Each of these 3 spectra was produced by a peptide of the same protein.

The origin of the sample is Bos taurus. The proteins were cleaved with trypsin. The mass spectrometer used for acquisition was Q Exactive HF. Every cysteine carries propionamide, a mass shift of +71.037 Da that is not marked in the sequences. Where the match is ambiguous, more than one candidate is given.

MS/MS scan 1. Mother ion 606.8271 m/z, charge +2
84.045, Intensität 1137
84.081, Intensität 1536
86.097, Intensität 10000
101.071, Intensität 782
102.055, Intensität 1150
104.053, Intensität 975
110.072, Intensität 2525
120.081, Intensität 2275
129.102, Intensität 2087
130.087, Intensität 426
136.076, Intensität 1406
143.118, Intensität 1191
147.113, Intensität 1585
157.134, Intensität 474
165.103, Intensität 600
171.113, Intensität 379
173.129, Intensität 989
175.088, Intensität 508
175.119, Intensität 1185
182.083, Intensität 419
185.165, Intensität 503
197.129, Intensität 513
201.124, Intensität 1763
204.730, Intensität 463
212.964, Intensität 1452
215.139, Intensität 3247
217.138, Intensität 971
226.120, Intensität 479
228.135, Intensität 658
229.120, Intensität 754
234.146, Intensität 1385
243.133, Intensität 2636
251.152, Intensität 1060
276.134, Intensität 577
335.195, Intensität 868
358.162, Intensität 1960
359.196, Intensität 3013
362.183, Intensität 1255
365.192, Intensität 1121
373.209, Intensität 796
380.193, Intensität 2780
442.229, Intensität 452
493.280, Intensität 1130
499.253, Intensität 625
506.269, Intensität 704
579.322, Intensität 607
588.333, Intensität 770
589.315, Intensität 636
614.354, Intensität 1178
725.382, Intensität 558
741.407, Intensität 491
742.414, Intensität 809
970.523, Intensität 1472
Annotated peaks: imm(E-H2O) = 84.045 | imm(K-NH3) = 84.081 | imm(L/I) = 86.097 | imm(Q) = 101.071 | imm(E) = 102.055 | y1-H2O = 129.102 | y1-NH3 = 130.087 | y1 = 147.113 | a2 = 215.139 | b2 = 243.133 | b3 = 358.162 | y3 = 359.196 | y6 = 614.354 | y7-NH3 = 725.382 | y7 = 742.414 | y9 = 970.523
Possible sequences:
1. LEDIQAALPDK	0.99

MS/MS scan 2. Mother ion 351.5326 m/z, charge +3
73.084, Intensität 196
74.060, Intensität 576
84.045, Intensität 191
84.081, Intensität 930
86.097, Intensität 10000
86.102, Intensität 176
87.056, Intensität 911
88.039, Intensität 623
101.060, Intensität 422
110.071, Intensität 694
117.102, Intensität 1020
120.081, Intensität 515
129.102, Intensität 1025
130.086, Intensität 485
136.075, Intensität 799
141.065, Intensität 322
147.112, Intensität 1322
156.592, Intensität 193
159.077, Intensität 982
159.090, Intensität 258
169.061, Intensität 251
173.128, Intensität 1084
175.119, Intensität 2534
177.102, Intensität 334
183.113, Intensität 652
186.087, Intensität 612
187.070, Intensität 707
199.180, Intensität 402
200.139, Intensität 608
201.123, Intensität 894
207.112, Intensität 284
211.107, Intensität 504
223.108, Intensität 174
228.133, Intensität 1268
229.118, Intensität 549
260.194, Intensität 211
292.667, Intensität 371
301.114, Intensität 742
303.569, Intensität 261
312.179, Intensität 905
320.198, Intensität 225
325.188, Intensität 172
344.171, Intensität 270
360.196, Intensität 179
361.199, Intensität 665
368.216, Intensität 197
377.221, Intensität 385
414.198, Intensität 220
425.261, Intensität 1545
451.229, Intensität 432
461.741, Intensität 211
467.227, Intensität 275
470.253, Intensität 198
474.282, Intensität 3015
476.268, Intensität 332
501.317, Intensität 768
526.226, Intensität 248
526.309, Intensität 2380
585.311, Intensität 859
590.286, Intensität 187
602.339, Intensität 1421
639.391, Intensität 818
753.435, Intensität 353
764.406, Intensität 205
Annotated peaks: imm(T) = 74.060 | imm(L/I) = 86.097 | imm(N) = 87.056 | imm(D) = 88.039 | imm(H) = 110.071 | y2++ = 156.592 | internal DA-CO = 159.077 | y1 = 175.119 | internal AN = 186.087 | internal DA = 187.070 | internal NL-CO = 200.139 | a2 = 201.123 | b2-H2O = 211.107 | internal NL = 228.133 | b2 = 229.118 | internal DAN = 301.114 | y2 = 312.179 | y5++ = 320.198 | y6-H2O++ = 368.216 | y6++ = 377.221 | b4 = 414.198 | y3 = 425.261 | y8-NH3++ = 461.741 | y8++ = 470.253 | y4 = 526.309 | y5 = 639.391 | y6 = 753.435
Possible sequences:
1. LDANLTIHR	0.99

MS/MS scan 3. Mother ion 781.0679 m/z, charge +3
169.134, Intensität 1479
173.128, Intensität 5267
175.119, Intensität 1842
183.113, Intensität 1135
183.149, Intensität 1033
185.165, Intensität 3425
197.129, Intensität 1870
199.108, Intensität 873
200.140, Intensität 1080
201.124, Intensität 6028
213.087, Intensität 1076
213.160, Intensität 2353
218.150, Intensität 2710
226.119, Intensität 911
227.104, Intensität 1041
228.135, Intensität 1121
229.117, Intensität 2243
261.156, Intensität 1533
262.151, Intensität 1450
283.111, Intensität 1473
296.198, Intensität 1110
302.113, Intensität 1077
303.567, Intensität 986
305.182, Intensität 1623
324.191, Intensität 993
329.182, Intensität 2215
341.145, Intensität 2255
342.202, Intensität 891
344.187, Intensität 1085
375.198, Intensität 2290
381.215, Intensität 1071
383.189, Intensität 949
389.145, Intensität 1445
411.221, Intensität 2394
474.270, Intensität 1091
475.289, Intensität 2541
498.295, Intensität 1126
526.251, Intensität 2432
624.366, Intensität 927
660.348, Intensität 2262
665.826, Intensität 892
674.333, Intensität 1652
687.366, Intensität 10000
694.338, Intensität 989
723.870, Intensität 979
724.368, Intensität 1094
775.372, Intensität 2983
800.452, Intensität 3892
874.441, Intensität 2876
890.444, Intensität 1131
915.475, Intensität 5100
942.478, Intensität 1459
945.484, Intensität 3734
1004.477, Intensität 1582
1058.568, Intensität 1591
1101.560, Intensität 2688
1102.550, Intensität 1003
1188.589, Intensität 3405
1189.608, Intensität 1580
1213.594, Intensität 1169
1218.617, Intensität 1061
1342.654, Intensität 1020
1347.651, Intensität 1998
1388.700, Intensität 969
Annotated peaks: a2 = 173.128 | b2-H2O = 183.113 | y2-H2O = 200.140 | b2 = 201.124 | y2 = 218.150 | internal PVV = 296.198 | y3 = 305.182 | b3 = 329.182 | y7++ = 344.187 | internal SWD = 389.145 | internal PVVD = 411.221 | y5 = 475.289 | internal PVVDD = 526.251 | b6 = 624.366 | y7 = 687.366 | y8 = 800.452 | y9 = 915.475 | y10 = 1101.560 | y11 = 1188.589 | y13 = 1388.700
Possible sequences:
1. SLQPVVDDVSLSWDLPDGLSAK	0.99
Apparently also in the isolation window: EVLGVSIEDPENLAVDWVNNK/3 at m/z 780.73, with b2 = 229.117 | y2 = 261.156 | b3 = 342.202 | y3 = 375.198 | y4 = 474.270 | b5 = 498.295 | y5 = 660.348 | y6 = 775.372 | y7 = 874.441 | b9 = 942.478 | y8 = 945.484 | y9 = 1058.568

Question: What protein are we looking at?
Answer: von Willebrand factor A domain-containing protein 5A (VWA5A, F1N0E6).

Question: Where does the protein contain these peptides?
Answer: SLQPVVDDVSLSWDLPDGLSAK (461-482), LDANLTIHR (539-547), LEDIQAALPDK (707-717).

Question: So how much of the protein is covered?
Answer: 42 of 785 amino acid residues (5%).